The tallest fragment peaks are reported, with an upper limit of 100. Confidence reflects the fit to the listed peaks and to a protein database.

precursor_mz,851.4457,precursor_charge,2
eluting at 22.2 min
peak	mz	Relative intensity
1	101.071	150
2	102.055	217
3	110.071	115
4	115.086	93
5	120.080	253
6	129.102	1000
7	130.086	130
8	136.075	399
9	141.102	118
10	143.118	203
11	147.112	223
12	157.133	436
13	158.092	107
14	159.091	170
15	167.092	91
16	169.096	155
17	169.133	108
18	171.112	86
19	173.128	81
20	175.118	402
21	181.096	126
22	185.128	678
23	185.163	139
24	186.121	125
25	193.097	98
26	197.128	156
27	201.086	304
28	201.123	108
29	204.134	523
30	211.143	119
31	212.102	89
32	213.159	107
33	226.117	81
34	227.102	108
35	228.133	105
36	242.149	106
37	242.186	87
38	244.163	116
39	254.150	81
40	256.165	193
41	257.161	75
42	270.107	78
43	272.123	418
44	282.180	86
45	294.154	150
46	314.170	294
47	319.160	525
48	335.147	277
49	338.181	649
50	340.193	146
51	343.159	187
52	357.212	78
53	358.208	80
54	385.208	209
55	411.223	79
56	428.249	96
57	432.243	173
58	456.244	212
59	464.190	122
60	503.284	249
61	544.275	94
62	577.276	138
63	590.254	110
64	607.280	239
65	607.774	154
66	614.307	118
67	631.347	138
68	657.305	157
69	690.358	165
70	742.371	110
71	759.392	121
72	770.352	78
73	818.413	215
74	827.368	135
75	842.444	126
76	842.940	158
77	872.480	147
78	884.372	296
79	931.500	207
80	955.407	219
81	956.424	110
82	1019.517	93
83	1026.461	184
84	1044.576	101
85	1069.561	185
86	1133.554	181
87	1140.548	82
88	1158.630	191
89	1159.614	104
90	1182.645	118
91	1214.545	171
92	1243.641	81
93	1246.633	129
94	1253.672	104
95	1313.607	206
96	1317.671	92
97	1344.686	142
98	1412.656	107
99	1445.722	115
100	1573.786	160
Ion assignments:
| m/z | ion |
|---|---|
| 147.112 | y1 |
| 204.134 | y2 |
| 319.160 | y3 |
| 432.243 | y4 |
| 503.284 | y5 |
| 759.392 | y7 |
| 872.480 | y8 |
| 1019.517 | y9 |
| 1133.554 | y10 |
| 1246.633 | y11 |
| 1317.671 | y12 |
| 185.128 | b2 |
| 314.170 | b3 |
| 385.208 | b4 |
| 456.244 | b5 |
| 129.102 | y1-H2O |
| 130.086 | y1-NH3 |
| 186.121 | y2-H2O |
| 614.307 | y6-NH3 |
| 742.371 | y7-NH3 |
| 1069.561 | y10-CH4SO |
| 1182.645 | y11-CH4SO |
| 1253.672 | y12-CH4SO |
| 157.133 | a2 |
| 357.212 | a4 |
| 428.249 | a5 |
| 842.444 | prec-H2O++ |
| 256.165 | AAL internal |
| 272.123 | AEA internal |
| 343.159 | AEAA internal |
| 101.071 | Q immonium |
| 102.055 | E immonium |
| 842.940 | prec-H2O++ 13C |
Best match: LAEAALNM(+15.99)LQQAIDGK
Estimated confidence: 99%
Molecular formula: C72H124N20O25S
Precursor error: +0.1 ppm
Explained intensity: 43%
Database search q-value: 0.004
Precursor neutral mass: 1700.877 Da

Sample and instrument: Proteins were subjected to digestion with trypsin. Spectra were recorded on Q Exactive HF using HCD fragmentation.